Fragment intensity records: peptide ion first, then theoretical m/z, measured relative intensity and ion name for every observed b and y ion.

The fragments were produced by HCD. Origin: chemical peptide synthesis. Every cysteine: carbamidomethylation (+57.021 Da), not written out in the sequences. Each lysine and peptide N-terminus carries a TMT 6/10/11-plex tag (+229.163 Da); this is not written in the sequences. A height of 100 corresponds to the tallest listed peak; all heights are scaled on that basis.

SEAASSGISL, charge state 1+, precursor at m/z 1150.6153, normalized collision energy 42
219.134 3 y2+
317.202 34 b1+
446.245 100 b2+
517.282 63 b3+
588.319 34 b4+
675.351 18 b5+
762.383 10 b6+
819.405 10 b7+

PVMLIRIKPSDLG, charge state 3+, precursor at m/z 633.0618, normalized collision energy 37
189.123 22 y2+
426.291 56 b2+
470.304 67 b6++
488.235 89 y5+
557.332 100 b3+
614.385 56 y9++
670.416 89 b4+
670.927 11 y10++
705.475 11 b8++
736.447 33 y11++
783.500 33 b5+
785.981 22 y12++
845.493 33 y6+
958.577 22 y7+

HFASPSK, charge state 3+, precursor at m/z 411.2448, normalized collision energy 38
184.118 6 b1++
257.652 16 b2++
280.684 18 y3++
293.171 5 b3++
336.687 3 b4++
367.229 100 b1+
376.276 26 y1+
463.308 63 y2+
514.298 23 b2+
560.361 32 y3+
585.335 11 b3+
647.393 8 y4+
672.367 4 b4+
718.430 1 y5+